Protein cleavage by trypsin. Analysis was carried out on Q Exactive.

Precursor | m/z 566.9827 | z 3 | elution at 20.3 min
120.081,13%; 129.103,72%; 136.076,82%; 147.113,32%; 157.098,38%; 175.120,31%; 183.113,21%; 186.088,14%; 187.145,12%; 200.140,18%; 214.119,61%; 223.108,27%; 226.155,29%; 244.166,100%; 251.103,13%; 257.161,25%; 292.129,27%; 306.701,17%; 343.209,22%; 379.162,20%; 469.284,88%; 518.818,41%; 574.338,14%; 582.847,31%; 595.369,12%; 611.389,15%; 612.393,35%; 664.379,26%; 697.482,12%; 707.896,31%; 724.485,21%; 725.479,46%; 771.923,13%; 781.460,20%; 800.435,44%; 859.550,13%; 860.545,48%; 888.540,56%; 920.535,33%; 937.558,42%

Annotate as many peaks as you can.
175.120 y1, 343.209 y3, 612.393 y5, 306.701 y5++, 937.558 y8, 469.284 y8++, 518.818 y9++, 582.847 y10++, 664.379 y11++, 707.896 y12++, 771.923 y14++, 800.435 y15++, 157.098 b2, 214.119 b3, 595.369 y5-NH3, 920.535 y8-NH3, 574.338 y10-NH3++, 129.103 a2, 186.088 internal GGA, 223.108 internal SY-CO, 251.103 internal SY, 292.129 internal YQ, 379.162 internal SYQ, 136.076 Imm-Y

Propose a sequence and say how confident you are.
VGGASYQVPVEIRPAR (99%)

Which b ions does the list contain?
b2 and b3.

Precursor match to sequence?
theoretical_mz=566.9810; error=+2.9 ppm.

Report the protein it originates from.
Small ribosomal subunit protein uS7 (rpsG, A0A0K2G9L3), residues 80 to 95.